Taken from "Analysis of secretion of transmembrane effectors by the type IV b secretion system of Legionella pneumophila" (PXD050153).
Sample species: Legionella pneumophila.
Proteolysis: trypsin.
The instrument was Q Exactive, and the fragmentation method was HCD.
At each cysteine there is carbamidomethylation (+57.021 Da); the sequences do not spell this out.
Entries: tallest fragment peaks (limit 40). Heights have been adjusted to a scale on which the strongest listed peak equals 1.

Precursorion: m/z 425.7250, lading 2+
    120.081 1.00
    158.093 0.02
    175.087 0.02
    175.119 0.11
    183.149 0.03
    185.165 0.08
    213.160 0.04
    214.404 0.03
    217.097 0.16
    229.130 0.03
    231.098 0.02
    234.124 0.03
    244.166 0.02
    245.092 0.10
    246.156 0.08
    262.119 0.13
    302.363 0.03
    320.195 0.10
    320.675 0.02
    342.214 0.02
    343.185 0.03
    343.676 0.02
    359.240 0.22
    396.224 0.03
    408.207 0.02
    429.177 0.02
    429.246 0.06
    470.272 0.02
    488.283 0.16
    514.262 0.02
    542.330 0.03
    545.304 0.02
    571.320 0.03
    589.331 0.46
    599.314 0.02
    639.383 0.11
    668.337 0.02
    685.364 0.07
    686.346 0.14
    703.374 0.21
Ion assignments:
y1 +R: 175.119
y2 +A: 246.156
y3 +L: 359.240
y4 +E: 488.283
y5 +T: 589.331
y6 +N: 703.374
b2 +FN: 262.119
y1-NH3: 158.093
y2-NH3: 229.130
y3-NH3: 342.214
y4-H2O: 470.272
y5-H2O: 571.320
y6-H2O: 685.364
y6-NH3: 686.346
y6-H2O++: 343.185
y6-NH3++: 343.676
b2-NH3: 245.092
a2: 234.124
int. TE: 231.098
F immonium: 120.081
Matches: {"FNTELAR": "secure"}
Modifications: none; Chemical formula: C37H59N11O12; Monoisotopic mass: 849.4345 Da; Precursor mass error: +1.2 ppm; Explained intensity: 77%; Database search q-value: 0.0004; Measured neutral mass: 849.435 Da